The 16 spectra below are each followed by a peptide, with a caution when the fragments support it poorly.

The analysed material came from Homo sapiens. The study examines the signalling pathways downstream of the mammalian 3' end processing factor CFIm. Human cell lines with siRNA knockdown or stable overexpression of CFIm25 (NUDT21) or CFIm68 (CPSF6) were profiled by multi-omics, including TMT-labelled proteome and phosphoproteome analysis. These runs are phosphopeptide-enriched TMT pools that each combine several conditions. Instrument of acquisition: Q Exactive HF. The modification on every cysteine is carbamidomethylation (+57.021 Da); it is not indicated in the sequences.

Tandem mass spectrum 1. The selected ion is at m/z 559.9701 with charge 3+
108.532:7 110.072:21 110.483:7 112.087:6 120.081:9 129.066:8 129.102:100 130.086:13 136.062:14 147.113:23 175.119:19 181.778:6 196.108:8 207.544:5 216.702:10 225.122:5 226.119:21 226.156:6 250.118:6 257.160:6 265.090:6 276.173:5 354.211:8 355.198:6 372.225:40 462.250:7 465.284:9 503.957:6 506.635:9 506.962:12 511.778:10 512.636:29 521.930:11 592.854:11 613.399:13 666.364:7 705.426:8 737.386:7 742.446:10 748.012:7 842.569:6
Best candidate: no confident match

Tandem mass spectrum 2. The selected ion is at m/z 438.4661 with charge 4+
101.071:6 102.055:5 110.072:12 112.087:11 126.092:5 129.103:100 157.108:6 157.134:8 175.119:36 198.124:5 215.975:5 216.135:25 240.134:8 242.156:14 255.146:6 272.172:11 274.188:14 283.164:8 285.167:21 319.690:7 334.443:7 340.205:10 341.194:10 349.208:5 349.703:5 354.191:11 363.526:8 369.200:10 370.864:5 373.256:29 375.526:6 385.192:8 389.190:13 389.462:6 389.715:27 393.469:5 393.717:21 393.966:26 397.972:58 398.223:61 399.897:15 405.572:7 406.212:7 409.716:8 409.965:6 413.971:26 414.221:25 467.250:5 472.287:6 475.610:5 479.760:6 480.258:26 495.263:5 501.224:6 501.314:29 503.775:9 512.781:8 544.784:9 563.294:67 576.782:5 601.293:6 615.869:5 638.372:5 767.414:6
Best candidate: RQS(ph)M(ox)KEKEHQVVR, probability 99%
Assignments: 101.07 (immonium Q) | 102.06 (immonium E) | 110.07 (immonium H) | 112.09 (immonium R-NH3) | 157.11 (y1-H2O) | 175.12 (y1) | 274.19 (y2) | 285.17 (b2) | 319.69 (y5(2+)) | 354.19 (b3-H3PO4) | 373.26 (y3) | 413.97 (precursor-H3PO4(4+)) | 414.22 (precursor-H3PO4(4+) M+1) | 501.22 (b4-H3PO4) | 501.31 (y4) | 503.78 (y8-H2O(2+)) | 512.78 (y8(2+)) | 576.78 (b9-H3PO4(2+)) | 638.37 (y5) | 767.41 (y6)

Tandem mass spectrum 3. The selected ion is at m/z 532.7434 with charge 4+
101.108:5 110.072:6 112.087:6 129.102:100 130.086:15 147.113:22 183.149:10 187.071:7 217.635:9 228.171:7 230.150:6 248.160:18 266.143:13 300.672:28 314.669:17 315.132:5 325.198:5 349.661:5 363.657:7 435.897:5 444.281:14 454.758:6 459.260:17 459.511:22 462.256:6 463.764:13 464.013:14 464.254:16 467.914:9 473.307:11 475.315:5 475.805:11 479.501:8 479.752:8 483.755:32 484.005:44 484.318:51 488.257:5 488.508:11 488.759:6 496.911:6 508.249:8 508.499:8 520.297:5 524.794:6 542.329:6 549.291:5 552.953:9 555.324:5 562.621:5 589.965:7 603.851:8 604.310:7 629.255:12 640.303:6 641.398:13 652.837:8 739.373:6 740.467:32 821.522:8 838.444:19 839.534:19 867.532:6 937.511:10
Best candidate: RVS(ph)HS(ph)PPPKQRSS(ph)PVTK, probability 80%; RVS(ph)HS(ph)PPPKQRS(ph)SPVTK, probability 15%
Too few site-determining ions to place the modification firmly.
Assignments, taking the likeliest candidate: 101.11 (immonium K) | 110.07 (immonium H) | 112.09 (immonium R-NH3) | 129.10 (y1-H2O) | 130.09 (y1-NH3) | 147.11 (y1) | 230.15 (y2-H2O) | 248.16 (y2) | 300.67 (y6-H3PO4(2+)) | 315.13 (b5-H3PO4(2+)) | 325.20 (b3-H3PO4) | 349.66 (y6(2+)) | 363.66 (b6-H3PO4(2+)) | 444.28 (y4) | 462.26 (b4-H3PO4) | 467.91 (y12(3+)) | 508.25 (precursor-H3PO4(4+)) | 508.50 (precursor-H3PO4(4+) M+1) | 555.32 (y10-H3PO4(2+)) | 603.85 (y11-H3PO4(2+)) | 604.31 (y10(2+)) | 629.26 (b5-H3PO4) | 652.84 (y11(2+))

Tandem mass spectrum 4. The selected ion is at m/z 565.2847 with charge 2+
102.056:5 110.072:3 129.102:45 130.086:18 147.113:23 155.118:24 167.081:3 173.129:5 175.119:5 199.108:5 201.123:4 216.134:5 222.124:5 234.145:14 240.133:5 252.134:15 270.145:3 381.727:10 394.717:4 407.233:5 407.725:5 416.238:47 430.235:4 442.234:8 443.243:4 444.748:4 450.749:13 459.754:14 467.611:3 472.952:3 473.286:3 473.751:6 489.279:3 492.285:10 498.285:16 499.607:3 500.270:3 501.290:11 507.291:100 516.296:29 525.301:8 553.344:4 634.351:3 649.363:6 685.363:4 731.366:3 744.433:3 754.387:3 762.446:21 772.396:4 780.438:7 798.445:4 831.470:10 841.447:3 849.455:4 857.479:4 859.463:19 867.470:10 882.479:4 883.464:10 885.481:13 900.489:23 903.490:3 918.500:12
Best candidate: LSS(ph)LRASTSK, probability 98%
Assignments: 129.10 (y1-H2O) | 130.09 (y1-NH3) | 147.11 (y1) | 173.13 (a2) | 201.12 (b2) | 216.13 (y2-H2O) | 234.15 (y2) | 270.15 (b3-H3PO4) | 381.73 (y7(2+)) | 416.24 (y8-H3PO4(2+)) | 443.24 (b9-H3PO4(2+)) | 459.75 (y9-H3PO4(2+)) | 516.30 (precursor-H3PO4(2+)) | 649.36 (y6) | 744.43 (y7-H2O) | 762.45 (y7) | 798.45 (b8-H3PO4) | 831.47 (y8-H3PO4) | 885.48 (b9-H3PO4) | 918.50 (y9-H3PO4)

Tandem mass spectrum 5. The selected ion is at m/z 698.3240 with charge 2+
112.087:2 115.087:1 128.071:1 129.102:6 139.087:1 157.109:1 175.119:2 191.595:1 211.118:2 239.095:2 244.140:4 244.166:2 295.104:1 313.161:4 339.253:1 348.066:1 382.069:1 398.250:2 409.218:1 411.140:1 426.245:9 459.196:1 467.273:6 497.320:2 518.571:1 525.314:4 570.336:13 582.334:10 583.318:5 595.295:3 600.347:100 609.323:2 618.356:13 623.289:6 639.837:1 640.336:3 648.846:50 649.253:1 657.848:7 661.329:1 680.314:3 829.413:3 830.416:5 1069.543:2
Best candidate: unknown

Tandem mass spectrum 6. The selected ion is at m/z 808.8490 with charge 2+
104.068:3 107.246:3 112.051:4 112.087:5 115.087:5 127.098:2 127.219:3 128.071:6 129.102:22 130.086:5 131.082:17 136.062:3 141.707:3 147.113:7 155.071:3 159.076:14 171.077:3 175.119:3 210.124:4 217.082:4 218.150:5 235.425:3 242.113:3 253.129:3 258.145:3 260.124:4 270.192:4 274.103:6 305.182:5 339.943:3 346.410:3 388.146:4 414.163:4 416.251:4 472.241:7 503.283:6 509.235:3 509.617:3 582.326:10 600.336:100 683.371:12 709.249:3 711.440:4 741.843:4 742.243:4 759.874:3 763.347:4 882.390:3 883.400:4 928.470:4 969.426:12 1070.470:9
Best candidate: none found

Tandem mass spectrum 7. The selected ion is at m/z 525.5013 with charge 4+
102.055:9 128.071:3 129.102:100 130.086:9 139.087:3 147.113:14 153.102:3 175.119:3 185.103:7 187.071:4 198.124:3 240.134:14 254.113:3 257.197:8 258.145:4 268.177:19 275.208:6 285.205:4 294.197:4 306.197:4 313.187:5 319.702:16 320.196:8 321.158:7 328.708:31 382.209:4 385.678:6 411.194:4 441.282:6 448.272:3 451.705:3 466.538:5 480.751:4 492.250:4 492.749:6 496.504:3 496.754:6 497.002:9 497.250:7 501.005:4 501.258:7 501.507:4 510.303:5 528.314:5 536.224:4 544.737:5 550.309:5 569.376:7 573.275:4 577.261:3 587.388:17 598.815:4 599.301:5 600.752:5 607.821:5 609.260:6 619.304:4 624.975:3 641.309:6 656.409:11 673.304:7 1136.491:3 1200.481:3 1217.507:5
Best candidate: no peptide assigned

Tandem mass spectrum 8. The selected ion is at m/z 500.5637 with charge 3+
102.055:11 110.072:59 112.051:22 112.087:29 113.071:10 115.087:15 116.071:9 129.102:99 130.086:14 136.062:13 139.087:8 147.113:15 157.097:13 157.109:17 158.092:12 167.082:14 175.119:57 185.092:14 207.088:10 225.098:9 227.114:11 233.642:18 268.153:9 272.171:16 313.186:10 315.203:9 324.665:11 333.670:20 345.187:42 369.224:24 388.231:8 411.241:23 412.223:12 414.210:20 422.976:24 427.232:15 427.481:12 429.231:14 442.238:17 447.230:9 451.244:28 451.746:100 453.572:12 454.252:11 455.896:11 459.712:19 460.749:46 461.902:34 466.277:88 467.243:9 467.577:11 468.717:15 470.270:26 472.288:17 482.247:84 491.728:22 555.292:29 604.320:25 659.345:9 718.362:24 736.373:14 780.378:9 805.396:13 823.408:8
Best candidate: STRHPSGGSS(ph)PPPR, probability 90%; STRHPSGGS(ph)SPPPR, probability 5%
Too few site-determining ions to place the modification firmly.
Assignments, taking the likeliest candidate: 110.07 (immonium H) | 112.09 (immonium R-NH3) | 157.11 (y1-H2O) | 158.09 (y1-NH3) | 175.12 (y1) | 233.64 (y4(2+)) | 268.15 (y5-H3PO4(2+)) | 272.17 (y2) | 324.67 (b6-H2O(2+)) | 333.67 (b6(2+)) | 345.19 (b3) | 369.22 (y3) | 454.25 (a4) | 466.28 (y4) | 468.72 (b10-H3PO4(2+)) | 482.25 (b4) | 736.37 (y8-H3PO4) | 780.38 (b8) | 823.41 (y9-H3PO4)

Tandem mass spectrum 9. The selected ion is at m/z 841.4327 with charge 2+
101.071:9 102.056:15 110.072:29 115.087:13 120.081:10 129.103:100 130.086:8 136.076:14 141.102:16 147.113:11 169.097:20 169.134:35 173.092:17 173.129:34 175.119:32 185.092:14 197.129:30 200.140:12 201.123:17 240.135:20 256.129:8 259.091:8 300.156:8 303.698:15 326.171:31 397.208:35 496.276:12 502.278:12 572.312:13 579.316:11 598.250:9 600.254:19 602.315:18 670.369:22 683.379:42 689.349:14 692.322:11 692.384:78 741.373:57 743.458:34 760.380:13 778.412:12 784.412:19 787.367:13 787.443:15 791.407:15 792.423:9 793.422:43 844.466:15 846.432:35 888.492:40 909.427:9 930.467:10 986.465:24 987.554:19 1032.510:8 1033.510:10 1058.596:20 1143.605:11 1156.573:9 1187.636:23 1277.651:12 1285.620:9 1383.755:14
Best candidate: TVPVEAVTSKT(ph)SNIR, probability 50%; TVPVEAVTSKTS(ph)NIR, probability 40%; TVPVEAVTS(ph)KTSNIR, probability 5%
Too few site-determining ions to place the modification firmly.
Assignments, taking the likeliest candidate: 102.06 (immonium E) | 173.13 (a2) | 175.12 (y1) | 201.12 (b2) | 300.16 (int VEA) | 326.17 (int PVE) | 397.21 (int PVEA) | 496.28 (int PVEAV) | 572.31 (y5-H3PO4) | 579.32 (b6-H2O) | 692.38 (y13-H3PO4(2+)) | 741.37 (y13(2+)) | 787.44 (y7-H3PO4) | 888.49 (y8-H3PO4) | 986.47 (y8) | 987.55 (y9-H3PO4) | 1058.60 (y10-H3PO4) | 1156.57 (y10) | 1187.64 (y11-H3PO4) | 1285.62 (y11) | 1383.76 (y13-H3PO4)

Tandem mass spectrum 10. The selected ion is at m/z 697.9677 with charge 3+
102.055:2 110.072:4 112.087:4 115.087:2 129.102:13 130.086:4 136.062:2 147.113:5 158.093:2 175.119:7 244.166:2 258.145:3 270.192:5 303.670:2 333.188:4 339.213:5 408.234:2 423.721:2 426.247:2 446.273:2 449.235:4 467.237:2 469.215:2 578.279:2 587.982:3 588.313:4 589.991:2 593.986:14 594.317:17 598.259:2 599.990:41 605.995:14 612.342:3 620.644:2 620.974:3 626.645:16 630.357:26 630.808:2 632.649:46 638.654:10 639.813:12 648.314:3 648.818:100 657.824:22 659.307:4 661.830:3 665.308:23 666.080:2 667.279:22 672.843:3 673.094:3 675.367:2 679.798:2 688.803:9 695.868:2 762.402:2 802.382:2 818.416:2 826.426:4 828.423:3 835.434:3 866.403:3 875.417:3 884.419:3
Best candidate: no reliable match

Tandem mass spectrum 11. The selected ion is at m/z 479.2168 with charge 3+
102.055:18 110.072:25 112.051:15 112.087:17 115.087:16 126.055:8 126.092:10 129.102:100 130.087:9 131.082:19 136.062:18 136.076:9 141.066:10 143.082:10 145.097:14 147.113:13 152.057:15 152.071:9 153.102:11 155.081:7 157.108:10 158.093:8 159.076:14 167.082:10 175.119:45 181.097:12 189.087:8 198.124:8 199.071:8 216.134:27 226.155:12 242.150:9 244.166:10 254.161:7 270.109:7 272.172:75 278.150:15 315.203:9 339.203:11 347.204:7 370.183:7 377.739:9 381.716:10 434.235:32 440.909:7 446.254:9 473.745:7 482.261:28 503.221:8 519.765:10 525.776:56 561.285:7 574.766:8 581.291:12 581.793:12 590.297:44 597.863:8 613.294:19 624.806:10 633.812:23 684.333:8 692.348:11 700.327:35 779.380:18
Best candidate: no confident match

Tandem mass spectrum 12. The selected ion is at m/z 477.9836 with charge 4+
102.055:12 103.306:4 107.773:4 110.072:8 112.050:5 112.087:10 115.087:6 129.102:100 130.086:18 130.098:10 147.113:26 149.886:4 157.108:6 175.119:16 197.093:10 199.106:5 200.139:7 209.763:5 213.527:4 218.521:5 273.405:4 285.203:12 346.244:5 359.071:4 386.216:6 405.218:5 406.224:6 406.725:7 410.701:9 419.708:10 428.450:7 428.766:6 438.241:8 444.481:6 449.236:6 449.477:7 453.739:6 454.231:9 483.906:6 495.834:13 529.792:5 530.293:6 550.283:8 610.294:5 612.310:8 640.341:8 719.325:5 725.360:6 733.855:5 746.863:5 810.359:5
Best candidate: unidentified

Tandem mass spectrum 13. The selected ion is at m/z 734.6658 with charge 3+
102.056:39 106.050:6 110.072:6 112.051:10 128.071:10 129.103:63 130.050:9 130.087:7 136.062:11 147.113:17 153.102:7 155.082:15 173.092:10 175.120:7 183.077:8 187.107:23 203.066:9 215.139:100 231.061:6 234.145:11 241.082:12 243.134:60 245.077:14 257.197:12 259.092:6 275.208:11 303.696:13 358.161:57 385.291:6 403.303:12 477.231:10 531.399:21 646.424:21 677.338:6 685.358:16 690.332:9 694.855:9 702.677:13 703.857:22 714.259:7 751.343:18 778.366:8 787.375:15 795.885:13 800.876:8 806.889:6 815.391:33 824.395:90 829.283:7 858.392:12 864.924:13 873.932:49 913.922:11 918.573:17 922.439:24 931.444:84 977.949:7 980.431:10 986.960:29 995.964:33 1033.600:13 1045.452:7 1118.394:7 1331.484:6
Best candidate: no reliable match

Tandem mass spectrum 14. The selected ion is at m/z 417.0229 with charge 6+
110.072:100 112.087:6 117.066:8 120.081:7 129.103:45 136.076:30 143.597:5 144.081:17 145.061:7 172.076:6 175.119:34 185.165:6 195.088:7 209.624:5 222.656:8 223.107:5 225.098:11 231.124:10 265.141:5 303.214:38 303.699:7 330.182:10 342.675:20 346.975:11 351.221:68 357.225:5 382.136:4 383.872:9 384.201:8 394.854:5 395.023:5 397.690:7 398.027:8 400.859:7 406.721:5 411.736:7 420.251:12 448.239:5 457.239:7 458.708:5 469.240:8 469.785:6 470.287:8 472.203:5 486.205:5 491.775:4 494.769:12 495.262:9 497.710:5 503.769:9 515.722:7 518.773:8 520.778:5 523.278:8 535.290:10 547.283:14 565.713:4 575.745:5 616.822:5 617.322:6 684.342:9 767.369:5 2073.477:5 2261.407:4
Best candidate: HSGSDRSS(ph)FSHYSGLKHEDKR, probability 30%; HSGSDRS(ph)SFSHYSGLKHEDKR, probability 30%; HSGS(ph)DRSSFSHYSGLKHEDKR, probability 25%; HS(ph)GSDRSSFSHYSGLKHEDKR, probability 5%
Too few site-determining ions to place the modification firmly.
Assignments, taking the likeliest candidate: 110.07 (immonium H) | 112.09 (immonium R-NH3) | 117.07 (int SG-CO) | 120.08 (immonium F) | 136.08 (immonium Y) | 143.60 (y2-NH3(2+)) | 145.06 (int SG) | 175.12 (y1) | 209.62 (y3(2+)) | 225.10 (b2) | 265.14 (y4-H2O(2+)) | 303.21 (y2) | 342.68 (y5(2+)) | 382.14 (int HED) | 406.72 (y6(2+)) | 457.24 (y11(3+)) | 472.20 (b9-H3PO4(2+)) | 491.78 (y8(2+)) | 515.72 (b10-H3PO4(2+)) | 535.29 (y9(2+)) | 547.28 (y4) | 616.82 (y10(2+)) | 617.32 (y10(2+) M+1) | 684.34 (y5)

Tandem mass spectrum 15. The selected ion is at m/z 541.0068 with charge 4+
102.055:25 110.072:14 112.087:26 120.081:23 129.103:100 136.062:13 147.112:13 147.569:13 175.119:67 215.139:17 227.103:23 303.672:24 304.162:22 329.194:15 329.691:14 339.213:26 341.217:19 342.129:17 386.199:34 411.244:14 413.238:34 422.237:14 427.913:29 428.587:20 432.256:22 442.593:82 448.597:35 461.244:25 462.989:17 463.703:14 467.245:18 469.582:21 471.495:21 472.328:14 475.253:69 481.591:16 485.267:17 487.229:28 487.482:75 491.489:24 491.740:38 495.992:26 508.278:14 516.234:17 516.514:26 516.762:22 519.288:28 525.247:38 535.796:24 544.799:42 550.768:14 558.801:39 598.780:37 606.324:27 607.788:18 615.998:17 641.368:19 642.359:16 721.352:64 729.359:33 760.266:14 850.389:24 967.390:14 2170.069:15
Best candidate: VRASSRVS(ph)GSFPEDSSKER, probability 55%; VRASSRVSGS(ph)FPEDSSKER, probability 30%; VRASS(ph)RVSGSFPEDSSKER, probability 5%; VRAS(ph)SRVSGSFPEDSSKER, probability 5%
Too few site-determining ions to place the modification firmly.
Assignments, taking the likeliest candidate: 102.06 (immonium E) | 112.09 (immonium R-NH3) | 120.08 (b2-NH3(2+)) | 175.12 (y1) | 304.16 (y2) | 329.19 (b6(2+)) | 342.13 (int PED) | 413.24 (b8-H3PO4(2+)) | 432.26 (y3) | 485.27 (b10-H3PO4(2+)) | 516.23 (y18(4+)) | 516.51 (precursor-H3PO4(4+)) | 516.76 (precursor-H3PO4(4+) M+1) | 519.29 (y4) | 525.25 (b10-H2O(2+)) | 558.80 (b11-H3PO4(2+)) | 598.78 (b11-H2O(2+)) | 606.32 (y5) | 607.79 (b11(2+)) | 721.35 (y6) | 729.36 (b14-H3PO4(2+)) | 850.39 (y7)

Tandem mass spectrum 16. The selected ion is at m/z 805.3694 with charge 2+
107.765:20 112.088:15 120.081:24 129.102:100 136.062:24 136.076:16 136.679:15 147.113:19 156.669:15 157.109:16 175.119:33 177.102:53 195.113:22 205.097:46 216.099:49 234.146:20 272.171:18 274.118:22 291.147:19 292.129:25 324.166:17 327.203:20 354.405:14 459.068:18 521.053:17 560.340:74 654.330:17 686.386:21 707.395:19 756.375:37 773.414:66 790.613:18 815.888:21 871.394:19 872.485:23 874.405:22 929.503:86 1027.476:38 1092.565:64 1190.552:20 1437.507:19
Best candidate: GFSQYGVSGS(ph)PTKSK, probability 95%
Assignments: 120.08 (immonium F) | 129.10 (y1-H2O) | 136.08 (immonium Y) | 147.11 (y1) | 177.10 (a2) | 205.10 (b2) | 216.10 (int SQ) | 234.15 (y2) | 274.12 (b3-H2O) | 292.13 (b3) | 327.20 (int PTK) | 560.34 (y5) | 654.33 (y13-H3PO4(2+)) | 686.39 (y7-H3PO4) | 756.38 (precursor-H3PO4(2+)) | 773.41 (y8-H3PO4) | 871.39 (y8) | 872.49 (y9-H3PO4) | 929.50 (y10-H3PO4) | 1027.48 (y10) | 1092.57 (y11-H3PO4) | 1190.55 (y11)